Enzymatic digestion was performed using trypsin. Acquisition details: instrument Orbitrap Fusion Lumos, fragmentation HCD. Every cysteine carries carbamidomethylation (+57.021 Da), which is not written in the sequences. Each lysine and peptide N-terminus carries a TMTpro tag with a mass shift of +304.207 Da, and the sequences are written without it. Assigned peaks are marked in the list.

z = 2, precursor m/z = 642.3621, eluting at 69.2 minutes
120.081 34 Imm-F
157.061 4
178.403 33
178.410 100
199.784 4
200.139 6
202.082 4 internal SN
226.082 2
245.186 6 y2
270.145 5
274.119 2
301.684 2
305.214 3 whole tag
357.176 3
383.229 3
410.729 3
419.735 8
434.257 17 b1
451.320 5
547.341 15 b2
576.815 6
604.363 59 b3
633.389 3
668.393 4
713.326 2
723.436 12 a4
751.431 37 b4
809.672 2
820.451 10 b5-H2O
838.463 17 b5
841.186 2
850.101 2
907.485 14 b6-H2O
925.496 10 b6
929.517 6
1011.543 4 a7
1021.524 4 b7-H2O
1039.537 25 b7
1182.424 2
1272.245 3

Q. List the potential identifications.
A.
#1 ELGFSSNLL - 0.99

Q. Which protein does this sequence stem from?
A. Selenoprotein F (SELENOF, O60613), residues 43 to 51.

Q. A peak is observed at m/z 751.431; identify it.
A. m/z 751.431 is identified as b4, representing the first 4 residues (ELGF), charge 1+.

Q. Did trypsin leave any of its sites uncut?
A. No.